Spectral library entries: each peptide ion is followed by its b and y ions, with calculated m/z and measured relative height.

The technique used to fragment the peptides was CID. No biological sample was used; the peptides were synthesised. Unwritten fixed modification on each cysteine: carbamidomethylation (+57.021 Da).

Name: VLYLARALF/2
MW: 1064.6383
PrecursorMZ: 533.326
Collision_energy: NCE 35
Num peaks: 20
166.086 22 y_1
213.160 29 b_2
279.170 6 y_2
350.207 3 y_3
358.726 2 b_6^2+
376.223 26 b_3
394.245 14 b_7^2+
427.250 35 y_7^2+
450.787 75 b_8^2+
483.792 3 y_8^2+
489.307 20 b_4
506.309 17 y_4
560.344 9 b_5
577.346 51 y_5
690.430 37 y_6
716.445 12 b_6
787.482 34 b_7
853.493 100 y_7
900.567 82 b_8
966.577 2 y_8

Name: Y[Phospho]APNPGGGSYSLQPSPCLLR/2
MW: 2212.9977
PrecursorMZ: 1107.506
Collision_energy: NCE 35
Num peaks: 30
526.170 4 b_4
623.223 2 b_5
658.370 11 y_5
680.244 1 b_6
710.866 1 y_12^2+
737.265 2 b_7
745.403 3 y_6
794.287 1 b_8
842.455 84 y_7
844.925 51 y_16^2+
881.319 2 b_9
950.473 100 y_18^2+
970.514 25 y_8
985.991 3 y_19^2+
1044.382 8 b_10
1083.598 9 y_9
1131.414 2 b_11
1170.630 14 y_10
1244.498 15 b_12
1333.693 6 y_11
1372.557 40 b_13
1420.725 4 y_12
1469.610 1 b_14
1477.747 3 y_13
1534.768 5 y_14
1556.642 3 b_15
1591.790 3 y_15
1688.842 33 y_16
1813.725 1 b_17
1926.809 1 b_18

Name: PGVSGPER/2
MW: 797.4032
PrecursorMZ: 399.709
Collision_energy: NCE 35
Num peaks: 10
155.081 37 b_2
175.119 8 y_1
254.150 28 b_3
322.672 12 y_6^2+
341.182 12 b_4
458.236 40 y_4
545.268 100 y_5
624.299 5 b_7
644.336 30 y_6
701.358 41 y_7